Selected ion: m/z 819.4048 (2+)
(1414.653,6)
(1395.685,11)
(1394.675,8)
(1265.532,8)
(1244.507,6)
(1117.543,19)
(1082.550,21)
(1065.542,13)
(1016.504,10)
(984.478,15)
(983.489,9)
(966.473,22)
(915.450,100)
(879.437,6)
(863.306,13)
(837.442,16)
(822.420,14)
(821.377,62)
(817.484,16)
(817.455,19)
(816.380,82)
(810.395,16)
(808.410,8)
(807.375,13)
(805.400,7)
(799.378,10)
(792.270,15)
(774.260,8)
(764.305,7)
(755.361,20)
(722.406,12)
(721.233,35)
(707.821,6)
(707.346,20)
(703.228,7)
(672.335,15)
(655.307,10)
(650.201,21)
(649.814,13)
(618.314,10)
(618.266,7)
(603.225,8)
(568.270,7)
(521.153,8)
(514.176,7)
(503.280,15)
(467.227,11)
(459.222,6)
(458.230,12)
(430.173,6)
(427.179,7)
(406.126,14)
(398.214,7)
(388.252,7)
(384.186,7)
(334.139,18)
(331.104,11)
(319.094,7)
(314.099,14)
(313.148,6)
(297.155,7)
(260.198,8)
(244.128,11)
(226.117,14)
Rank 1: DKSQNVEDYEGIIK
Confidence in the match: very strong, 99%
Other contenders: n/a
Formula: C70H112N18O27; Calculated mass: 1636.7944 Da; Precursor error: +0.4 ppm; Explained intensity: 18%; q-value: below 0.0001; Stretches of unproven order: D1-K2, S3-Q4, Y9-G11, I13-K14
Peak labels: 226.12 [b2-H2O], 244.13 [b2], 260.20 [y2], 313.15 [b3-H2O], 459.22 [b4], 655.31 [b6-NH3], 672.34 [b6], 722.41 [y6], 810.40 [precursor-H2O 2+], 837.44 [y7], 966.47 [y8], 1065.54 [y9], 1265.53 [b11], 1394.68 [y12], 1395.69 [y12 13C]

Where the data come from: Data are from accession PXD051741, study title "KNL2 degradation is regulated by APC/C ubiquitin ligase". Organism(s): Arabidopsis thaliana. Digestion: trypsin. Data were collected on maXis.